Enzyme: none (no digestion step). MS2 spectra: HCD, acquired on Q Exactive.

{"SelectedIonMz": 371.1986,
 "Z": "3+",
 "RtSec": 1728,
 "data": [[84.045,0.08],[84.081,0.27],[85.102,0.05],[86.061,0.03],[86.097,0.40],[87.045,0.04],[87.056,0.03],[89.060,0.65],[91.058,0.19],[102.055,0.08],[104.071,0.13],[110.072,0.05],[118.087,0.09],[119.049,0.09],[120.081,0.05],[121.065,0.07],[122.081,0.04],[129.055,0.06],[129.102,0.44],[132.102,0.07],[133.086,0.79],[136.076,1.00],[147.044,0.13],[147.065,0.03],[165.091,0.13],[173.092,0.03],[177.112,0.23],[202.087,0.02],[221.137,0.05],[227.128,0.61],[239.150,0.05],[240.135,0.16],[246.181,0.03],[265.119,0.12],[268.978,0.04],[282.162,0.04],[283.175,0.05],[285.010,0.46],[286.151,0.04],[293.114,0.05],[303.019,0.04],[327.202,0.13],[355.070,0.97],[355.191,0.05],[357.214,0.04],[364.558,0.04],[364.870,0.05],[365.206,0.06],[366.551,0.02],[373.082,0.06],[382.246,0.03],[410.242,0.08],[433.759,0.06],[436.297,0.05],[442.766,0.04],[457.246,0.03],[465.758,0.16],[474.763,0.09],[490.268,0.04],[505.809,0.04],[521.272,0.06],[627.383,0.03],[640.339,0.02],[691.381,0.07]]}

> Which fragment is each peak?
m/z 118.09: y1 +V
m/z 246.18: y2 +K
m/z 521.27: y4 +M(ox)Q
m/z 691.38: y6 +GI
m/z 410.24: y7^2 +K
m/z 474.76: y8^2 +E
m/z 293.11: b2 +YE
m/z 357.21: y3-NH3
m/z 627.38: y6-CH4SO
m/z 442.77: y8-CH4SO^2
m/z 465.76: y8-H2O^2
m/z 265.12: a2
m/z 84.05: imm. E-H2O
m/z 84.08: imm. K-NH3
m/z 86.10: imm. L/I
m/z 102.06: imm. E
m/z 136.08: imm. Y

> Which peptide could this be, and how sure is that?
* YEKGIM(ox)QKV - 0.99

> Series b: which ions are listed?
b2.

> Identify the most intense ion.
m/z 136.076 is identified as imm. Y, representing the immonium ion of tyrosine.

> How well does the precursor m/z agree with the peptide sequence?
Against the calculated m/z of 371.1987, the error is -0.3 ppm.

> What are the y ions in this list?
y1, y2, y4, y6, y7 and y8.